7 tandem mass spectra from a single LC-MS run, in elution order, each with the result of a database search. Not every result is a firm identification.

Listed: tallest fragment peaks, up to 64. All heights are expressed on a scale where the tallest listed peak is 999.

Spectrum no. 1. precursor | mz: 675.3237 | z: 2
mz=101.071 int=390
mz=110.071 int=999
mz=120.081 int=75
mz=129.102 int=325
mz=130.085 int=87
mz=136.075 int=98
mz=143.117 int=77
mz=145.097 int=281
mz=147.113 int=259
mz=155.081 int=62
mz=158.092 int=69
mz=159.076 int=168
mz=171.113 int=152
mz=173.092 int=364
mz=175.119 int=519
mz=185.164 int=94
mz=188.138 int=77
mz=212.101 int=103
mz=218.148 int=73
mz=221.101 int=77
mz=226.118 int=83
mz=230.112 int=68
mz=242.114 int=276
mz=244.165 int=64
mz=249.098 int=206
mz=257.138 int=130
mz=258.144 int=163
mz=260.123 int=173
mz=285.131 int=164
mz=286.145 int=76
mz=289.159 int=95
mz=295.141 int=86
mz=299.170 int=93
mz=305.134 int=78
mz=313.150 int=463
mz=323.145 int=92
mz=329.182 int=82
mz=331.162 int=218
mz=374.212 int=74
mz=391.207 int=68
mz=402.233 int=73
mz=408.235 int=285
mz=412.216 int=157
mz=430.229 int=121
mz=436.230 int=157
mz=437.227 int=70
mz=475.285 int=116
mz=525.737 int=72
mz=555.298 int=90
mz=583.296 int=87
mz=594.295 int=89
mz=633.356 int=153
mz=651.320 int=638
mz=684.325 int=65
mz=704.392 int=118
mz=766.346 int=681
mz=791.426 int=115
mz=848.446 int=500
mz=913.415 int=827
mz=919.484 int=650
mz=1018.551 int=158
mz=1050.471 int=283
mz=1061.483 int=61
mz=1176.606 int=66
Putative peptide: IGQHFDGGYAQR with an M+1 precursor, secure
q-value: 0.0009 | Precursor neutral mass: 1348.633 Da (M+1 peak)
Interpreted peaks: immonium Q at 101.071; immonium H at 110.071; immonium F at 120.081; immonium Y at 136.075; a(2) at 143.117; y(1)-NH3 at 158.092; b(2) at 171.113; y(1) at 175.119; y(2)-NH3 at 286.145; b(3) at 299.170; GQH internal at 323.145; y(3) at 374.212; a(4) at 408.235; b(4) at 436.230; y(9)²⁺ at 525.737; b(5) at 583.296; y(5) at 594.295; y(6) at 651.320; y(7) at 766.346; y(8) at 913.415; y(9) at 1050.471

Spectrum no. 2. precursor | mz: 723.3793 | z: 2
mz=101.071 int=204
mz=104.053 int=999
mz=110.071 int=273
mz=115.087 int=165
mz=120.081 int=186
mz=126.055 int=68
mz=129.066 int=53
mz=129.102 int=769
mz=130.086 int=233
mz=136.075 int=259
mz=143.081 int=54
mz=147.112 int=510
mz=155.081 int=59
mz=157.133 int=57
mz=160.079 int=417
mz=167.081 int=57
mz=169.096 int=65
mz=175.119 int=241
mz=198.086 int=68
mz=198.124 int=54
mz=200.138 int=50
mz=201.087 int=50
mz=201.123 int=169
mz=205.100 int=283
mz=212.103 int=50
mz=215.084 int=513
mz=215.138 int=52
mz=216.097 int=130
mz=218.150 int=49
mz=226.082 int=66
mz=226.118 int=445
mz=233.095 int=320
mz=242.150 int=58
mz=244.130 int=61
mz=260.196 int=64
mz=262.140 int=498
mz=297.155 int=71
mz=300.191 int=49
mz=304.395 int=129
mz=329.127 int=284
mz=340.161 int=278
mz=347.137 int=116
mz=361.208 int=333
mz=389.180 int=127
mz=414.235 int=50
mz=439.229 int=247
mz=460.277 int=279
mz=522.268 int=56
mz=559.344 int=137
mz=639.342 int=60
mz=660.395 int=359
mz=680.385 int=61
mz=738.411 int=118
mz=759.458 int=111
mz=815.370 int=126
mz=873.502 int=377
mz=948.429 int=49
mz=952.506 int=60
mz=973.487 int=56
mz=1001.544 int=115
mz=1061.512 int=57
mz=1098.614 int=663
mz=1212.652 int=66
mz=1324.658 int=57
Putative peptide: MTNPQNVTVVVDK with an M+1 precursor, secure
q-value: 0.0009 | Precursor neutral mass: 1444.744 Da (M+1 peak)
Interpreted peaks: immonium Q at 101.071; immonium M at 104.053; y(1)-H2O at 129.102; y(1)-NH3 at 130.086; y(1) at 147.112; TN-H2O internal at 198.086; PQ-CO internal at 198.124; VT internal at 201.123; a(2) at 205.100; NP internal at 212.103; b(2)-H2O at 215.084; TN internal at 216.097; PQ internal at 226.118; b(2) at 233.095; y(2)-H2O at 244.130; y(2) at 262.140; VTV internal at 300.191; b(3)-H2O at 329.127; NPQ internal at 340.161; b(3) at 347.137; y(3) at 361.208; NVTV internal at 414.235; PQNV internal at 439.229; y(4) at 460.277; y(5) at 559.344; PQNVTV internal at 639.342; y(6) at 660.395; y(7) at 759.458; y(8) at 873.502; y(10) at 1098.614; y(11) at 1212.652

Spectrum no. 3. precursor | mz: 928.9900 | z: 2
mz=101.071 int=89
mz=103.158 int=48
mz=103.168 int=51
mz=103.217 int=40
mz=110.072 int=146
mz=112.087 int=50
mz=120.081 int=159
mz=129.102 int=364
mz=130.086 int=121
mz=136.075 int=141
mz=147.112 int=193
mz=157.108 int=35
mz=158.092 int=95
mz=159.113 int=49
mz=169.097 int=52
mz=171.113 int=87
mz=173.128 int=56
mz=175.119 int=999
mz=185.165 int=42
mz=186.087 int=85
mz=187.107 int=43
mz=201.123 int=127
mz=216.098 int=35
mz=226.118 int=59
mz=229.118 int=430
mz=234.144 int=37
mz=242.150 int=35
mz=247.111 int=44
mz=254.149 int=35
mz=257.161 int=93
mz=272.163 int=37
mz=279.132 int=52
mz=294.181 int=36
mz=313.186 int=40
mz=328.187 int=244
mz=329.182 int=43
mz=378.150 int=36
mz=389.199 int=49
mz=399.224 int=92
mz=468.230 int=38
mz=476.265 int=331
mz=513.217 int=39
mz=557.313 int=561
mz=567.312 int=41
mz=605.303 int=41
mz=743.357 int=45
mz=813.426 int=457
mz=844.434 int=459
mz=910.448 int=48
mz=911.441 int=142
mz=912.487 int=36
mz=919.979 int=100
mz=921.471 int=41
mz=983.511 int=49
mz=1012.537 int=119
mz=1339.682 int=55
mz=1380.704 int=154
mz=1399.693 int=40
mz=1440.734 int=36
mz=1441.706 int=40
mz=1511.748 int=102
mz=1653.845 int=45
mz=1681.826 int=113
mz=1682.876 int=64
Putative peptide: VEVATGADLRPAAEMAVR with an M+1 precursor, secure
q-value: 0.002 | Precursor neutral mass: 1855.965 Da (M+1 peak)
Interpreted peaks: immonium R-NH3 at 112.087; y(1)-H2O at 157.108; y(1)-NH3 at 158.092; PA internal at 169.097; VA internal at 171.113; y(1) at 175.119; a(2) at 201.123; b(2) at 229.118; VAT-H2O internal at 254.149; y(2)-NH3 at 257.161; VAT internal at 272.163; b(3) at 328.187; VATG internal at 329.182; b(4) at 399.224; y(4) at 476.265; y(10)²⁺ at 557.313; y(5) at 605.303; b(8) at 743.357; y(8) at 844.434; parent-NH3²⁺ at 919.979; y(9)-NH3 at 983.511; b(10) at 1012.537; y(13)-NH3 at 1339.682; b(14) at 1380.704; y(14)-NH3 at 1440.734; b(15) at 1511.748

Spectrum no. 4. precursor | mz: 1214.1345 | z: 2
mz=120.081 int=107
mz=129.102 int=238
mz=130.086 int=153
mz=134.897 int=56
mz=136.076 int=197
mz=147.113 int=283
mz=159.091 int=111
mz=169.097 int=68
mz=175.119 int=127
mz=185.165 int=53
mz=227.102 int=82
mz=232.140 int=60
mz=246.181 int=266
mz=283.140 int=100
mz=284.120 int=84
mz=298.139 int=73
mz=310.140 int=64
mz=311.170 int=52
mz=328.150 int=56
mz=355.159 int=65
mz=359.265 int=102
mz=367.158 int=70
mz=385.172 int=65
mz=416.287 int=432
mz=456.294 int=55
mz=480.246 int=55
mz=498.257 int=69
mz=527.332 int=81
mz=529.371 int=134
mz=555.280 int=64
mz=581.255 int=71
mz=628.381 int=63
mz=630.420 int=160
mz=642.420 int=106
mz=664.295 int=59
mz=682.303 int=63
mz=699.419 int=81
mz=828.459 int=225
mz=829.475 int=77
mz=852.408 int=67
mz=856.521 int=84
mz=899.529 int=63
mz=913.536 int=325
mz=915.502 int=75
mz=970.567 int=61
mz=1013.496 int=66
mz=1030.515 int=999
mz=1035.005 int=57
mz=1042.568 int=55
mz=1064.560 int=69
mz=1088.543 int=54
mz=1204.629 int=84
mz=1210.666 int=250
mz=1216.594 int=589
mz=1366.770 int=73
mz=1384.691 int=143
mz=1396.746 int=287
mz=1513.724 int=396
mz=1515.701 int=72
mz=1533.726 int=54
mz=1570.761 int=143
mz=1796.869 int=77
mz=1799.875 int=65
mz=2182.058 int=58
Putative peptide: RVSLATAESDWPAEGPETLGLVK with an M+1 precursor, secure
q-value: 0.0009 | Precursor neutral mass: 2426.254 Da (M+1 peak)
Interpreted peaks: y(1)-H2O at 129.102; y(1)-NH3 at 130.086; y(1) at 147.113; immonium W at 159.091; PA internal at 169.097; PE internal at 227.102; y(2) at 246.181; PAE internal at 298.139; PET-H2O internal at 310.140; PET internal at 328.150; PAEG internal at 355.159; y(3) at 359.265; GPET internal at 385.172; y(4) at 416.287; b(4) at 456.294; PETLG internal at 498.257; b(5) at 527.332; y(5) at 529.371; PAEGPE internal at 581.255; b(6) at 628.381; y(6) at 630.420; b(7) at 699.419; b(8) at 828.459; y(8) at 856.521; y(9) at 913.536; b(9) at 915.502; b(10)-NH3 at 1013.496; b(10) at 1030.515; y(10) at 1042.568; parent-H2O²⁺ at 1204.629; y(12) at 1210.666; b(11) at 1216.594; b(13) at 1384.691; y(13) at 1396.746; b(14) at 1513.724; b(15) at 1570.761; b(17) at 1796.869

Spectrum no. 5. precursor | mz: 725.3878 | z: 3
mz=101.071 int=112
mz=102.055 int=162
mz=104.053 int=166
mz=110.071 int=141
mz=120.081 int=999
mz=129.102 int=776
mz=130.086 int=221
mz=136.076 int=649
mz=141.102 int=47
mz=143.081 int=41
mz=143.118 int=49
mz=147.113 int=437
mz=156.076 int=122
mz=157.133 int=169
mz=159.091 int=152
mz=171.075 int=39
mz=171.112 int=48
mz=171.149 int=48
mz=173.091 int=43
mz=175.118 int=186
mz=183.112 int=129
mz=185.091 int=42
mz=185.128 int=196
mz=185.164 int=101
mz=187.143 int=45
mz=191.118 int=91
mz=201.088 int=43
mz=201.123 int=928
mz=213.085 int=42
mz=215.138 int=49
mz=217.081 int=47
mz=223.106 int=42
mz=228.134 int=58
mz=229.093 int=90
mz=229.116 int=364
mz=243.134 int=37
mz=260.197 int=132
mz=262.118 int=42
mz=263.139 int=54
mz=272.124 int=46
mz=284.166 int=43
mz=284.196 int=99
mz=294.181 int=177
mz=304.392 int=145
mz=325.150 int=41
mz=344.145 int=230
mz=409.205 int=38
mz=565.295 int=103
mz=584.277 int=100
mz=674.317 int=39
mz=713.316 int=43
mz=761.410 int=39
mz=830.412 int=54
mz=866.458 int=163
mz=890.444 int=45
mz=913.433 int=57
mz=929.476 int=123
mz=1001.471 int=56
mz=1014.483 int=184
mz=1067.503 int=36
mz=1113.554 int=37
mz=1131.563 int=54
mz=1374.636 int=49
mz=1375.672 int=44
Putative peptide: KAIDDMIAALLQEKEDEIK with an M+1 precursor, favoured
Precursor neutral mass: 2173.142 Da (M+1 peak)
Interpreted peaks: immonium Q at 101.071; immonium E at 102.055; immonium M at 104.053; y(1)-H2O at 129.102; y(1)-NH3 at 130.086; y(1) at 147.113; b(2)-NH3 at 183.112; y(2) at 260.197; b(5)-H2O²⁺ at 263.139; b(6) at 674.317; y(6) at 761.410; y(7) at 890.444; b(9) at 929.476; y(8)-NH3 at 1001.471

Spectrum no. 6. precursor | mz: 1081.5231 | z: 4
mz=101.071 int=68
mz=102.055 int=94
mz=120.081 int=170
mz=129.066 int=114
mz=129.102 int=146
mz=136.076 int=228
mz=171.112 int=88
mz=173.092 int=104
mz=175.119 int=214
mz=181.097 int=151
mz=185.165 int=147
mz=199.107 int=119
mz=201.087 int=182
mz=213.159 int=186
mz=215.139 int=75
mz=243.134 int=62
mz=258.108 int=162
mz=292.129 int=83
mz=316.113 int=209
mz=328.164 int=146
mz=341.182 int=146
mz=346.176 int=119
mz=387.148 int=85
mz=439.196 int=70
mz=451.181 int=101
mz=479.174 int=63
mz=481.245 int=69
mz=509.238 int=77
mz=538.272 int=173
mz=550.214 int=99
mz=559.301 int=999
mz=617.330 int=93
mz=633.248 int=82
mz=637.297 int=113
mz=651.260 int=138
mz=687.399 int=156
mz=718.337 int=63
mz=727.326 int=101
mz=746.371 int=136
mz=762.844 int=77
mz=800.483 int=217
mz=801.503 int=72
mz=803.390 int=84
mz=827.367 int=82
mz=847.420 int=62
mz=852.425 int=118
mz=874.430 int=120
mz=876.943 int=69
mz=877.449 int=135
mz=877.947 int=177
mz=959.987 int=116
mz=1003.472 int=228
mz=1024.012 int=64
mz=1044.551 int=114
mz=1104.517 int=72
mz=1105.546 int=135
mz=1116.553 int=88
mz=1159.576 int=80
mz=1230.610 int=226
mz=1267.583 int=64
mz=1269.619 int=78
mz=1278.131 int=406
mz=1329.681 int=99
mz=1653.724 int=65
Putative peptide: AEDYATPDKYLEGAEIPTFYQFQSNLVADEDLKPGMVR with an M+2 precursor, secure
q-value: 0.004 | Precursor neutral mass: 4322.063 Da (M+2 peak)
Interpreted peaks: immonium Q at 101.071; immonium E at 102.055; immonium F at 120.081; GA internal at 129.066; immonium Y at 136.076; VA internal at 171.112; a(2) at 173.092; y(1) at 175.119; TP-H2O internal at 181.097; LV-CO internal at 185.165; TP internal at 199.107; b(2) at 201.087; LV internal at 213.159; LE-CO internal at 215.139; LE internal at 243.134; EGA internal at 258.108; YQ internal at 292.129; b(3) at 316.113; PTF-H2O internal at 328.164; PDK internal at 341.182; PTF internal at 346.176; EGAE internal at 387.148; FYQ internal at 439.196; a(4) at 451.181; b(4) at 479.174; PTFY internal at 509.238; b(5) at 550.214; y(5) at 559.301; PDKYL internal at 617.330; b(6)-H2O at 633.248; PTFYQ internal at 637.297; b(6) at 651.260; y(6) at 687.399; b(13)²⁺ at 727.326; PDKYLE internal at 746.371; b(14)²⁺ at 762.844; y(7) at 800.483; b(15)²⁺ at 827.367; y(22)³⁺ at 852.425; y(16)-H2O²⁺ at 877.449; y(16)-NH3²⁺ at 877.947; y(17)²⁺ at 959.987; y(18)²⁺ at 1024.012; y(9) at 1044.551; y(19)²⁺ at 1105.546; y(10) at 1159.576; y(11) at 1230.610; b(11) at 1267.583; y(22)-NH3²⁺ at 1269.619; y(22)²⁺ at 1278.131; y(12) at 1329.681; b(15) at 1653.724

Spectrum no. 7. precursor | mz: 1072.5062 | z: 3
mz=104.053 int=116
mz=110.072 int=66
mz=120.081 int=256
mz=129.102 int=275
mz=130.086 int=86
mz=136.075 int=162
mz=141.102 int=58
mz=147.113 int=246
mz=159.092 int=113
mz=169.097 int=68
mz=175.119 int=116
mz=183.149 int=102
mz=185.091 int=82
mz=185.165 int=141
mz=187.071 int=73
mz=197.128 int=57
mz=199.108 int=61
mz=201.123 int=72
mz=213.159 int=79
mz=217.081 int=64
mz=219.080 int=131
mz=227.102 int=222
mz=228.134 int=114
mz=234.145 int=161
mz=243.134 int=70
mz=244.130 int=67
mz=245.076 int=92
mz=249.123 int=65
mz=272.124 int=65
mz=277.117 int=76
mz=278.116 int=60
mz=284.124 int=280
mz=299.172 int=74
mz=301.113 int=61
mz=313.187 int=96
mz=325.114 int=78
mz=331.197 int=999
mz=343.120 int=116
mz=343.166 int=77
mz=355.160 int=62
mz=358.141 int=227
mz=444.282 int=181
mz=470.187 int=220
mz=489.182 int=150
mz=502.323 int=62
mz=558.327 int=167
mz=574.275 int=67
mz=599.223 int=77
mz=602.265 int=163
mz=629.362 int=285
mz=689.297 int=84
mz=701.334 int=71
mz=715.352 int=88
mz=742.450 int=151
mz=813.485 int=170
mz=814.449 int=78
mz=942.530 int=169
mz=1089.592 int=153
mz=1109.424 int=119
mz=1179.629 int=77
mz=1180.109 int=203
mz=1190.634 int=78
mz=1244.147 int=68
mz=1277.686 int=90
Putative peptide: LVPEMMLSSM[Oxidation]SDPADADESTFEALANLPSK with an M+3 precursor, favoured; or LVPEMMLSSMSDP[Oxidation]ADADESTFEALANLPSK with an M+3 precursor, outside chance; or LVPEMM[Oxidation]LSSMSDPADADESTFEALANLPSK with an M+3 precursor, outside chance
These differ only in where the modification sits.
Precursor neutral mass: 3214.497 Da (M+3 peak)
Interpreted peaks, assuming the first: immonium M at 104.053; immonium F at 120.081; y(1)-H2O at 129.102; y(1)-NH3 at 130.086; PA-CO internal at 141.102; y(1) at 147.113; PA internal at 169.097; PS internal at 185.091; a(2) at 185.165; AD internal at 187.071; VP internal at 197.128; PE-CO internal at 199.108; LS internal at 201.123; b(2) at 213.159; ES internal at 217.081; PE internal at 227.102; NL internal at 228.134; y(2) at 234.145; DE internal at 245.076; TF internal at 249.123; FE internal at 277.117; DPA internal at 284.124; LAN internal at 299.172; y(3)-H2O at 313.187; y(3) at 331.197; PADA internal at 355.160; PEM internal at 358.141; y(4) at 444.282; PADAD internal at 470.187; PEMM internal at 489.182; y(5) at 558.327; PEMML internal at 602.265; y(6) at 629.362; PEMMLS internal at 689.297; b(6) at 701.334; y(7) at 742.450; y(8) at 813.485; y(9) at 942.530; y(10) at 1089.592; y(11) at 1190.634; y(12) at 1277.686

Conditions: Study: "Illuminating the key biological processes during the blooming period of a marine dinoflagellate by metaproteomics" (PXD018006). The sample was obtained from Prorocentrum donghaiense. The sample: material: cells (field phytoplankton); setting: coastal sea, dinoflagellate bloom area; extract: tryptic peptides, high-pH reversed-phase fraction. Cleavage enzyme: trypsin. Which instrument and fragmentation? Q Exactive HF and HCD.